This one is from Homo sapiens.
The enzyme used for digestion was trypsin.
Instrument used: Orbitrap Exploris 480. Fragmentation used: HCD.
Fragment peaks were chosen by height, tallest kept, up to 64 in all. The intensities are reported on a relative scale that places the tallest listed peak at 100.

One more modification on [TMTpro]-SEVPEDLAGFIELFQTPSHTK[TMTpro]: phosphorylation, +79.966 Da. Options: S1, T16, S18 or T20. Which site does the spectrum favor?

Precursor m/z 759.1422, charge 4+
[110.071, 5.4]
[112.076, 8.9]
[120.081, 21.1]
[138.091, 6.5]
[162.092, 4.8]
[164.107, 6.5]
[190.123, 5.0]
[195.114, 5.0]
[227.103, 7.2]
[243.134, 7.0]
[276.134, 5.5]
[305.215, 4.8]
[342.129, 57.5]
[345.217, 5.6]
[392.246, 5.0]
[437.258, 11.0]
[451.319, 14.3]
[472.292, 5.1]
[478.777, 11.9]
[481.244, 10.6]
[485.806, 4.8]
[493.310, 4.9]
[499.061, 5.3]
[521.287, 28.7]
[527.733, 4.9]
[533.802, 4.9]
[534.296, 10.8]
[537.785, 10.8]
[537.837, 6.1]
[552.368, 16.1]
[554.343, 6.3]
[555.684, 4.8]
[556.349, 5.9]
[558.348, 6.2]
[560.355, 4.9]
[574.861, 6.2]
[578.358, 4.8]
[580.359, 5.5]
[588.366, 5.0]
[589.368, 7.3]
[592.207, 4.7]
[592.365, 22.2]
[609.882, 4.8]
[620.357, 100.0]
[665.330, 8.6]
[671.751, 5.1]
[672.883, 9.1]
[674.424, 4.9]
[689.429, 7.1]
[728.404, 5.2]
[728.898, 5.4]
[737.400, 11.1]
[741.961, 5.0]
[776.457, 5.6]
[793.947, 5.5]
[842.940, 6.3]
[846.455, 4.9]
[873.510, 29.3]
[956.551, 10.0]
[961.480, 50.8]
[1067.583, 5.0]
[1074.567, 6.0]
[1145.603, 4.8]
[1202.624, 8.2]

The site that agrees with y5^2+ at 437.258, y4 at 776.457 and y5 at 873.510 is T16 and not S18. The observation of y5^2+ at 437.258, y2 at 552.368 and y5 at 873.510 is consistent with T16 and inconsistent with T20. The site that agrees with b2 at 521.287, b3 at 620.357 and b6 at 961.480 is T16 and not S1. The modification is located at T16, i.e. [TMTpro]-SEVPEDLAGFIELFQT[Phospho]PSHTK[TMTpro].

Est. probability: 99%
Annotated peaks: 451.319 = y1, 552.368 = y2, 689.429 = y3, 345.217 = y3^2+, 776.457 = y4, 873.510 = y5, 437.258 = y5^2+, 665.330 = y8^2+, 842.940 = y11^2+, 392.246 = b1, 521.287 = b2, 620.357 = b3, 846.455 = b5, 961.480 = b6, 1074.567 = b7, 1145.603 = b8, 1202.624 = b9, 956.551 = y6-H3PO4, 478.777 = y6-H3PO4^2+, 672.883 = y9-H3PO4^2+, 737.400 = y10-H3PO4^2+, 793.947 = y11-H3PO4^2+, 592.365 = a3, 227.103 = int(PE), 243.134 = int(IE), 276.134 = int(FQ), 342.129 = int(PED), 110.071 = imm H, 120.081 = imm F, 305.215 = tag ion